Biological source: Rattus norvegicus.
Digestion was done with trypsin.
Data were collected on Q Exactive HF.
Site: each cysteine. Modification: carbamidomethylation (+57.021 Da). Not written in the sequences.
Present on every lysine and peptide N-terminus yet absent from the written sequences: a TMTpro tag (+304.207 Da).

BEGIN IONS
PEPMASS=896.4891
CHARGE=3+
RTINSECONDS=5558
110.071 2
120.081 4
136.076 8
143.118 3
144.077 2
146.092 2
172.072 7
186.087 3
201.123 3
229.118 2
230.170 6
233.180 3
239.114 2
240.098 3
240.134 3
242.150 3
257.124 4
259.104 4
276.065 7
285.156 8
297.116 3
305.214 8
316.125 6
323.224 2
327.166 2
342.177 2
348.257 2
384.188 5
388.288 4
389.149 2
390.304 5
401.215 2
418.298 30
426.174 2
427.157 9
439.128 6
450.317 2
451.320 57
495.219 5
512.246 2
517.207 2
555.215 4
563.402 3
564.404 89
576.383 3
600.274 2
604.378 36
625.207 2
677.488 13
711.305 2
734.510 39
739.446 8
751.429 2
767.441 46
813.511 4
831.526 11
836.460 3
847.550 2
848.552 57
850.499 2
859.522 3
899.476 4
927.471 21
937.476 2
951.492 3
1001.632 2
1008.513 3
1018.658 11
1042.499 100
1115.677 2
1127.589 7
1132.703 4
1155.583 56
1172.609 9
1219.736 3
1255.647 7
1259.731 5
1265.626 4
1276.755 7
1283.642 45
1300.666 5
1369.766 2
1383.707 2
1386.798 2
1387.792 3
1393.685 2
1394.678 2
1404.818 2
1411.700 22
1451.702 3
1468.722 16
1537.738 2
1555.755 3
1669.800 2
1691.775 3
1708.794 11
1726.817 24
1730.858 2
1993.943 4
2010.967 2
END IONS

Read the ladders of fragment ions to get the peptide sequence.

Precursor m/z = 896.4891, charge = 3+, neutral mass = 2686.445 Da.

We read the y series from the C-terminus, starting from water plus a proton (19.018):
y1 451.320: +432.302 = K(+304.21)
y2 564.404: +113.084 = L/I
y3 677.488: +113.084 = L/I
y4 734.510: +57.022 = G
y5 848.552: +114.042 = N
y7 1018.658: +170.106 = a gap consistent with A + V, or G + L/I
y8 1132.703: +114.045 = N
y9 1219.736: +87.033 = S
y10 1276.755: +57.019 = G
y11 1404.818: +128.063 = Q
The last y ion falls 1282.63 short of MH+, which corresponds to a gap of unknown composition

b ions: N-terminus first, starting mass one proton (1.007):
b1 418.298: +417.291 = L/I with the terminal +304.21
b2 604.378: +186.080 = W
b3 767.441: +163.063 = Y
b4 927.471: +160.030 = C(+57.02)
b5 1042.499: +115.028 = D
b6 1155.583: +113.084 = L/I
b7 1283.642: +128.059 = Q
b8 1411.700: +128.058 = Q
b9 1468.722: +57.022 = G
b10 1555.755: +87.033 = S
b11 1669.800: +114.045 = N
b12 1726.817: +57.017 = G
b? 2010.967: +284.150 = a gap consistent with Q + R
(MH+ - H2O) less the final b ion: 658.48 = a gap of unknown composition

Between the cleavages of b 1726.817 and y 848.552, by the precursor mass: 113.09 = L/I

The peptide LWYCDLQQGSNGINGILK is the match, with a theoretical mass of 2686.440 Da. The masses do not tell L from I, so that choice is not read from the ladders.

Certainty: 99%
Annotated peaks: 136.076 = immonium Y | 144.077 = NG-CO internal | 172.072 = NG internal | 186.087 = QG internal | 201.123 = DL-CO internal | 229.118 = DL internal | 242.150 = LQ internal | 257.124 = QQ internal | 259.104 = GSN internal | 276.065 = CD internal | 285.156 = NGI internal | 305.214 = tag ion | 316.125 = GSNG internal | 342.177 = GING internal | 389.149 = CDL internal | 390.304 = a1 | 418.298 = b1 | 439.128 = YCD internal | 451.320 = y1 | 517.207 = CDLQ internal | 564.404 = y2 | 576.383 = a2 | 604.378 = b2 | 625.207 = WYCD internal | 677.488 = y3 | 734.510 = y4 | 739.446 = a3 | 767.441 = b3 | 831.526 = y5-NH3 | 848.552 = y5 | 899.476 = a4 | 927.471 = b4 | 1001.632 = y7-NH3 | 1018.658 = y7 | 1042.499 = b5 | 1115.677 = y8-NH3 | 1127.589 = a6 | 1132.703 = y8 | 1155.583 = b6 | 1219.736 = y9 | 1255.647 = a7 | 1259.731 = y10-NH3 | 1265.626 = b7-H2O | 1276.755 = y10 | 1283.642 = b7 | 1383.707 = a8 | 1386.798 = y11-H2O | 1387.792 = y11-NH3 | 1393.685 = b8-H2O | 1394.678 = b8-NH3 | 1404.818 = y11 | 1411.700 = b8 | 1451.702 = b9-NH3 | 1468.722 = b9 | 1537.738 = b10-H2O | 1555.755 = b10 | 1669.800 = b11 | 1708.794 = b12-H2O | 1726.817 = b12 | 1993.943 = b15-NH3 | 2010.967 = b15